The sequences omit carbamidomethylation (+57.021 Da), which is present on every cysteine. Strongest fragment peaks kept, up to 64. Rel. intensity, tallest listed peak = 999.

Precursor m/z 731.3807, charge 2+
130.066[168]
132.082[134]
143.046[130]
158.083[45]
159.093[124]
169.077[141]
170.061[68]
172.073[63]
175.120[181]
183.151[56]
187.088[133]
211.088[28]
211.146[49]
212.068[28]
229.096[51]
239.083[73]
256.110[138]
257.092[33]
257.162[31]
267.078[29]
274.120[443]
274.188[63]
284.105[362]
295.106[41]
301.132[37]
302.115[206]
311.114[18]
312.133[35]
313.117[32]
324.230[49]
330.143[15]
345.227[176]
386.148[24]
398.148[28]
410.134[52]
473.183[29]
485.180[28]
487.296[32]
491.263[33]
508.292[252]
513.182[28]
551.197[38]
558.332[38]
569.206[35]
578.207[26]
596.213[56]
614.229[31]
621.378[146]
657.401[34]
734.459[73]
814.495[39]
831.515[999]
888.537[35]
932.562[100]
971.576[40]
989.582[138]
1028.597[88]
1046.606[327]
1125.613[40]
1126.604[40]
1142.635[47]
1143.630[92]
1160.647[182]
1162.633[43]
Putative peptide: DWNGGTPLLYAVR
Certainty: 99%
Elemental formula: C67H100N18O19
Monoisotopic mass: 1460.7412 Da
Precursor error: +3.9 ppm
Bonds covered: 11 of 12
Protein: DNA-binding protein RFXANK (RFXANK, O14593)
Location: 187-199
Measured neutral mass: 1460.747 Da
Residues whose order the peaks leave open: D1-W2
Peaks accounted for:
130.066[168] ?
132.082[134] ?
143.046[130] ?
158.083[45] ?
159.093[124] imm(W)
169.077[141] ?
170.061[68] ?
172.073[63] internal NG
175.120[181] y1
183.151[56] internal PL-CO
187.088[133] ?
211.088[28] ?
211.146[49] internal PL
212.068[28] ?
229.096[51] internal NGG
239.083[73] ?
256.110[138] ?
257.092[33] ?
257.162[31] y2-NH3
267.078[29] ?
274.120[443] a2
274.188[63] y2
284.105[362] b2-H2O
295.106[41] ?
301.132[37] internal WN
302.115[206] b2
311.114[18] ?
312.133[35] ?
313.117[32] ?
324.230[49] internal PLL
330.143[15] internal NGGT
345.227[176] y3
386.148[24] ?
398.148[28] b3-H2O
410.134[52] ?
473.183[29] b4
485.180[28] ?
487.296[32] internal PLLY
491.263[33] y4-NH3
508.292[252] y4
513.182[28] b5-NH3
551.197[38] ?
558.332[38] internal PLLYA
569.206[35] ?
578.207[26] ?
596.213[56] ?
614.229[31] b6-NH3
621.378[146] y5
657.401[34] internal PLLYAV
734.459[73] y6
814.495[39] y7-NH3
831.515[999] y7
888.537[35] ?
932.562[100] y8
971.576[40] y9-H2O
989.582[138] y9
1028.597[88] y10-H2O
1046.606[327] y10
1125.613[40] ?
1126.604[40] ?
1142.635[47] y11-H2O
1143.630[92] y11-NH3
1160.647[182] y11
1162.633[43] ?

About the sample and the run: Species sampled: Homo sapiens. Note that fragmentation was by HCD.